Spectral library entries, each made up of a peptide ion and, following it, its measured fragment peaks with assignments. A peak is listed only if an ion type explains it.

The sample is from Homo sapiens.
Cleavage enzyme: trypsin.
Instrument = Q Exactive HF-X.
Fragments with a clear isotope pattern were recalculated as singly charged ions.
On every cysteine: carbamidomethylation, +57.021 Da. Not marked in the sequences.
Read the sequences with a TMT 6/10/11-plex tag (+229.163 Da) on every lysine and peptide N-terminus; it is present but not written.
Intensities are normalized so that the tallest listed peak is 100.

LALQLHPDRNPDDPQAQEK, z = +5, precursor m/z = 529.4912
101.071:24 [imm. Q] 102.055:12 [imm. E] 110.072:100 [imm. H]
230.171:83 [cleaved tag] 343.255:9 [b1] 376.277:72 [y1]
414.293:19 [b2] 487.310:16 [y2-H2O] 505.320:51 [y2]
527.377:19 [b3] 615.368:11 [y3-H2O] 616.351:25 [y3-NH3]
633.378:9 [y3] 655.436:54 [b4] 695.312:7 [internal PDRNPD]
768.521:38 [b5] 877.584:11 [a6] 905.579:15 [b6]
1387.806:9 [b10] 1599.885:21 [b12] 1697.898:10 [b13-NH3]
How sure: confident

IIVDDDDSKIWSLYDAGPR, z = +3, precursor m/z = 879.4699
136.076:19 [imm. Y] 155.082:6 [internal GP] 158.093:5 [y1-NH3]
159.092:6 [imm. W] 175.119:19 [y1] 201.124:4 [internal SL]
230.171:100 [cleaved tag] 255.146:15 [y2-NH3] 312.167:9 [y3-NH3]
315.260:19 [a1] 329.194:5 [y3] 343.255:34 [b1]
383.205:5 [y4-NH3] 400.231:70 [y4] 456.339:17 [b2]
555.408:6 [b3] 670.436:8 [b4] 785.463:6 [b5]
1015.516:8 [b7] 1064.517:9 [y9] 1177.601:4 [y10]
1431.813:4 [a9] 1459.808:11 [b9] 1572.893:6 [b10]
1621.895:15 [y12] 1736.922:5 [y13] 1851.951:4 [y14]
2237.178:7 [b15] 2294.153:6 [y18] 2636.406:26 [p]
How sure: confident

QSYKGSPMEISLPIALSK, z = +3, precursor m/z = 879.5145
136.076:4 [imm. Y] 183.150:25 [internal LP-CO] 211.145:15 [internal LP]
230.171:55 [cleaved tag] 282.182:19 [internal PIA] 330.234:5 [a1]
358.144:6 [internal PME] 358.229:11 [b1] 376.276:22 [y1]
395.266:4 [internal LPIA] 417.265:2 [a2] 445.261:4 [b2]
463.309:39 [y2] 576.393:25 [y3] 608.326:2 [b3]
647.430:41 [y4] 760.515:11 [y5] 839.557:2 [y6-H2O]
857.568:73 [y6] 937.589:3 [a4] 965.584:9 [b4]
970.652:5 [y7] 1022.607:6 [b5] 1057.685:8 [y8]
1081.643:13 [a6] 1091.629:4 [b6-H2O] 1109.638:30 [b6]
1170.767:2 [y9] 1309.736:11 [a8] 1337.731:22 [b8]
1438.779:27 [a9] 1449.759:3 [b9-NH3] 1466.774:100 [b9]
1551.865:9 [a10] 1579.859:40 [b10] 1638.895:12 [a11]
1648.881:50 [b11-H2O] 1666.891:59 [b11] 1751.979:7 [a12]
1761.965:15 [b12-H2O] 1779.975:10 [b12] 2636.537:5 [p]
How sure: confident

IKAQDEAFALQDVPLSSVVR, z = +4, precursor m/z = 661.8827
101.071:6 [imm. Q] 102.055:3 [imm. E] 120.081:23 [imm. F]
175.119:13 [y1] 183.150:11 [internal PL-CO] 187.108:3 [internal SV]
197.129:2 [internal VP] 211.145:6 [internal PL] 230.171:32 [cleaved tag]
242.151:4 [internal LQ] 244.094:11 [internal QD] 257.162:4 [y2-NH3]
298.177:4 [internal PLS] 343.255:3 [b1] 357.178:5 [internal LQD]
385.209:3 [internal PLSS] 460.289:4 [y4] 484.278:3 [internal PLSSV]
547.321:18 [y5] 700.514:3 [b2] 740.432:3 [y7-NH3]
757.459:78 [y7] 771.551:2 [b3] 856.527:7 [y8]
899.610:5 [b4] 971.555:8 [y9] 1014.637:39 [b5]
1099.610:2 [y10] 1115.680:6 [a6] 1143.678:49 [b6]
1186.723:15 [a7] 1214.718:100 [b7] 1333.792:25 [a8]
1361.787:81 [b8] 1404.828:5 [a9] 1432.824:72 [b9]
1545.910:6 [b10] 1788.996:10 [b12]
How sure: confident

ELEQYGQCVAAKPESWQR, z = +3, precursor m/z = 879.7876
101.071:7 [imm. Q] 133.043:8 [imm. C(cam)] 136.076:16 [imm. Y]
159.092:3 [imm. W] 175.119:22 [y1] 186.088:4 [internal GQ]
227.103:2 [internal PE] 230.171:54 [cleaved tag] 286.152:4 [y2-NH3]
303.178:3 [y2] 331.219:11 [a1] 349.151:4 [internal QYG]
359.214:27 [b1] 444.303:4 [a2] 472.298:12 [b2]
489.259:3 [y3] 500.341:3 [internal AAK] 573.346:4 [a3]
576.290:17 [y4] 601.341:24 [b3] 729.400:32 [b4]
785.360:4 [y6-NH3] 802.386:36 [y6] 864.469:4 [a5]
892.463:15 [b5] 949.485:12 [b6] 1077.544:10 [b7]
1159.645:9 [y7] 1230.683:13 [y8] 1237.573:8 [b8]
1284.694:3 [y9-NH3] 1301.719:20 [y9] 1336.642:3 [b9]
1400.792:10 [y10] 1407.681:4 [b10] 1478.717:4 [b11]
1560.817:9 [y11] 1745.899:8 [y13] 1807.983:5 [a12]
1835.977:15 [b12] 1908.962:6 [y14] 2019.998:3 [y15-NH3]
2037.021:4 [y15] 2062.069:3 [b14] 2166.066:4 [y16]
2279.148:5 [y17] 2637.357:100 [p]
How sure: confident